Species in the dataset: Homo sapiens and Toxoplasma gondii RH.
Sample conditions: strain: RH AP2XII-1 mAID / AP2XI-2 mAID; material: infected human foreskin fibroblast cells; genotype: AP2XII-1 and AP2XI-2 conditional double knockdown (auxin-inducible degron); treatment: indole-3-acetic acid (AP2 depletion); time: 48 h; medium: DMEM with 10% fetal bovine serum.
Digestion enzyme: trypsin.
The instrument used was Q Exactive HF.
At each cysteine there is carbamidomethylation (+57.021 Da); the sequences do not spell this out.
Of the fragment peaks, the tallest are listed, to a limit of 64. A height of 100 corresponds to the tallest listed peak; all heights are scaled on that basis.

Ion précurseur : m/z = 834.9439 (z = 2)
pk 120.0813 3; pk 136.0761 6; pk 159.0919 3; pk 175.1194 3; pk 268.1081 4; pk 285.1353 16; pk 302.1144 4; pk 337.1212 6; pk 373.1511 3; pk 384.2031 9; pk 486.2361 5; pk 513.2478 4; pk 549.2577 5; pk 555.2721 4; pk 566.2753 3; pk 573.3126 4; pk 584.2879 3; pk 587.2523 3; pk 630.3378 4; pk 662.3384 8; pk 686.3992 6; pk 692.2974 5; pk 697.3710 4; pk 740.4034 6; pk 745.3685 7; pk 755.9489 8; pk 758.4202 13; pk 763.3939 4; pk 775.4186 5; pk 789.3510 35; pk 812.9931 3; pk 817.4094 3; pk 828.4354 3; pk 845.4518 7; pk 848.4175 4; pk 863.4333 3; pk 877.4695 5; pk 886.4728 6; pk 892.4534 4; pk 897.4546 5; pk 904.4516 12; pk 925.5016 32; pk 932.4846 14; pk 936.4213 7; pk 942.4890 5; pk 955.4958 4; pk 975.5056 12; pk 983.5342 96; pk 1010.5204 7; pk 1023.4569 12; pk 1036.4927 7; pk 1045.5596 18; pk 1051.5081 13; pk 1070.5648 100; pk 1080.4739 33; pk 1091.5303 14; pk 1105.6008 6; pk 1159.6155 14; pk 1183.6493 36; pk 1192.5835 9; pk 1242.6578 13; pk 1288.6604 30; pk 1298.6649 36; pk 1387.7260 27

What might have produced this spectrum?
LAWDISPAEIGPFPR
Reliability: 99%

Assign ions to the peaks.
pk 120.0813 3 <imm. F>; pk 136.0761 6 <unassigned>; pk 159.0919 3 <imm. W>; pk 175.1194 3 <y1+>; pk 268.1081 4 <unassigned>; pk 285.1353 16 <unassigned>; pk 302.1144 4 <unassigned>; pk 337.1212 6 <unassigned>; pk 373.1511 3 <int(AWD)>; pk 384.2031 9 <unassigned>; pk 486.2361 5 <b4+>; pk 513.2478 4 <unassigned>; pk 549.2577 5 <unassigned>; pk 555.2721 4 <unassigned>; pk 566.2753 3 <unassigned>; pk 573.3126 4 <y5+>; pk 584.2879 3 <unassigned>; pk 587.2523 3 <unassigned>; pk 630.3378 4 <unassigned>; pk 662.3384 8 <unassigned>; pk 686.3992 6 <y6+>; pk 692.2974 5 <unassigned>; pk 697.3710 4 <unassigned>; pk 740.4034 6 <unassigned>; pk 745.3685 7 <unassigned>; pk 755.9489 8 <unassigned>; pk 758.4202 13 <unassigned>; pk 763.3939 4 <unassigned>; pk 775.4186 5 <unassigned>; pk 789.3510 35 <unassigned>; pk 812.9931 3 <unassigned>; pk 817.4094 3 <unassigned>; pk 828.4354 3 <unassigned>; pk 845.4518 7 <unassigned>; pk 848.4175 4 <unassigned>; pk 863.4333 3 <unassigned>; pk 877.4695 5 <unassigned>; pk 886.4728 6 <y8+>; pk 892.4534 4 <unassigned>; pk 897.4546 5 <unassigned>; pk 904.4516 12 <unassigned>; pk 925.5016 32 <unassigned>; pk 932.4846 14 <unassigned>; pk 936.4213 7 <unassigned>; pk 942.4890 5 <unassigned>; pk 955.4958 4 <unassigned>; pk 975.5056 12 <unassigned>; pk 983.5342 96 <y9+>; pk 1010.5204 7 <unassigned>; pk 1023.4569 12 <unassigned>; pk 1036.4927 7 <unassigned>; pk 1045.5596 18 <unassigned>; pk 1051.5081 13 <unassigned>; pk 1070.5648 100 <y10+>; pk 1080.4739 33 <unassigned>; pk 1091.5303 14 <unassigned>; pk 1105.6008 6 <unassigned>; pk 1159.6155 14 <unassigned>; pk 1183.6493 36 <y11+>; pk 1192.5835 9 <unassigned>; pk 1242.6578 13 <unassigned>; pk 1288.6604 30 <unassigned>; pk 1298.6649 36 <y12+>; pk 1387.7260 27 <unassigned>

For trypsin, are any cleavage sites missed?
No.

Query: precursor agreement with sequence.
Calculation gives m/z 834.9408, hence an error of +3.7 ppm.

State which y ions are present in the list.
y1, y5, y6, y8, y9, y10, y11 and y12.